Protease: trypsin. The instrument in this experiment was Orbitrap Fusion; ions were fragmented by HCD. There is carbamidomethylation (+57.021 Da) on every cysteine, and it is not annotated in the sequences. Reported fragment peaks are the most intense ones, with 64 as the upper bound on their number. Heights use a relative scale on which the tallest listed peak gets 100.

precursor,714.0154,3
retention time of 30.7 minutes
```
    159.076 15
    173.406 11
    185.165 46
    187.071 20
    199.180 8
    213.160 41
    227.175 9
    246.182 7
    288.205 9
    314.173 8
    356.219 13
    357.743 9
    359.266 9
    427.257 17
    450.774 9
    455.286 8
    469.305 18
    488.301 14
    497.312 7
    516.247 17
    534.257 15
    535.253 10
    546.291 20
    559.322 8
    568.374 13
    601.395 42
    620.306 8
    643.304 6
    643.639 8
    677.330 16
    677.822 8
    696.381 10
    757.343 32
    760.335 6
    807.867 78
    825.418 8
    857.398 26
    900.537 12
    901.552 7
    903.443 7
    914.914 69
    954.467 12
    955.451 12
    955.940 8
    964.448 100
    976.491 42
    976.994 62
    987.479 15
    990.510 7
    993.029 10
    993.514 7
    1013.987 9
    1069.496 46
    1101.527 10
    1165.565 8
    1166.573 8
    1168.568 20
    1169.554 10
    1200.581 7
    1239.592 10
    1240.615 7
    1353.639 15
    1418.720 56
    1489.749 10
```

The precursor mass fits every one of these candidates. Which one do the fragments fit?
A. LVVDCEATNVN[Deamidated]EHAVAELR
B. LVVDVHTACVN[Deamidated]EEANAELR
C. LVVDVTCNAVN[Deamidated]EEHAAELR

(C)
Matched b and y ions stand at 9 for A, 8 for B and 20 for C.

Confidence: highly likely, 95%
Ion assignments:
185.165,a2
213.160,b2
288.205,y2
314.173,internal VVD
427.257,b4
535.253,y9++
559.322,y5
620.306,y11++
643.304,y17+++
643.639,y17+++ iso1
677.330,y12++
696.381,y6
757.343,y13++
807.867,y14++
825.418,y7
857.398,y15++
914.914,y16++
954.467,y8
955.451,b9-NH3
955.940,y17-NH3++
964.448,y17++
1013.987,y18++
1069.496,y9
1168.568,y10
1169.554,b11-NH3
1239.592,y11
1353.639,y12